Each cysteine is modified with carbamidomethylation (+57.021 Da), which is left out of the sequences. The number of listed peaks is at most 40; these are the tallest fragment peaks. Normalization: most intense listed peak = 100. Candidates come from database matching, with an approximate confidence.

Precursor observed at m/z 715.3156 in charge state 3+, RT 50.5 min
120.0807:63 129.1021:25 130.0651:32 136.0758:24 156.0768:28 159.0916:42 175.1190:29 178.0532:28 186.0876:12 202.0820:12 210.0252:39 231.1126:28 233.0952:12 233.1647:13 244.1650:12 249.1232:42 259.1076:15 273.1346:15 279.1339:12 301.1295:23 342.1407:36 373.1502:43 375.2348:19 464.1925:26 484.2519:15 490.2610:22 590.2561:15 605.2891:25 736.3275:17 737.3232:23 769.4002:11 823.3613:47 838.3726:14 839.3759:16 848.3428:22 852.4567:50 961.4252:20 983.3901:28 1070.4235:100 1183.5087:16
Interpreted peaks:
mz,ion
175.1190,y1 +R
375.2348,y3 +TV
490.2610,y4 +D
605.2891,y5 +D
736.3275,y6 +M
823.3613,y7 +S
983.3901,y8 +C
1070.4235,y9 +S
1183.5087,y10 +I
233.0952,b2 +MT
848.3428,b8
961.4252,b9 +L
Rank 1: MTVDESGQLISCSMDDTVR - 99%
PTMs: only the fixed ones
Molecular formula: C84H142N24O35S3
Intensity explained: 33%
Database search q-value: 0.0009
Protein: WD repeat-containing protein 1 (WDR1, O75083)
Protein positions: 371-389
Order not fixed by the main ion series: M1-T2, V3-Q8, T17-V18

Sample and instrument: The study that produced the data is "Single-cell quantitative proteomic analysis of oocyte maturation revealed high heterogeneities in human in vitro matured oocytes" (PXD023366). Organism(s): Homo sapiens. Conditions of this sample: material: oocyte (single cell); time: germinal vesicle stage; treatment: none (immature). The protease used was trypsin. Fragmentation by HCD; spectra measured on Q Exactive HF.